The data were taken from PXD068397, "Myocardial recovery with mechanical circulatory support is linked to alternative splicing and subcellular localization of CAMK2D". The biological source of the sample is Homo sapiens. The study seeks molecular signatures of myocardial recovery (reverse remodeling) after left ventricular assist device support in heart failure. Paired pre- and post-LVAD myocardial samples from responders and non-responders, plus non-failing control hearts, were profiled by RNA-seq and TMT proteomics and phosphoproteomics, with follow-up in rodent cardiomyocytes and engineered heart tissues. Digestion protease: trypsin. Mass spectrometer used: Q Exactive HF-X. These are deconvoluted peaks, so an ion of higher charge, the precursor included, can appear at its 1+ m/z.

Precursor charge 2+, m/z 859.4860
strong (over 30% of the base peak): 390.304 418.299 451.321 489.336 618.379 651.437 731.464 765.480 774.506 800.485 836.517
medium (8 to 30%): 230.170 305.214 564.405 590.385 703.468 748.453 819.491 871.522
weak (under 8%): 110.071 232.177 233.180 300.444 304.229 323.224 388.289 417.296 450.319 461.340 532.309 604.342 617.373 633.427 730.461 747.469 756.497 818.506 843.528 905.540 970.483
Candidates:
1) [TMTpro]-IAELC[Trioxidation]ANSIK[TMTpro]: 0.90
Mods: a TMTpro tag on the N-terminus, trioxidation on C5 and a TMTpro tag on K10; Chemical formula: C61[13C]14H130N14[15N]4O24S; Precursor error: -0.2 ppm; Explained intensity: 81%; Bonds covered: 9 of 9; From protein: Desmoplakin (DSP, P15924); Location: 950-959
Annotated peaks:
451.321,y1
564.405,y2
651.437,y3
765.480,y4
836.517,y5
418.299,b1
489.336,b2
618.379,b3
731.464,b4
633.427,y3-18
747.469,y4-18
748.453,y4-17
818.506,y5-18
819.491,y5-17
970.483,y6-17
390.304,a1
461.340,a2
590.385,a3
703.468,a4
305.214,whole tag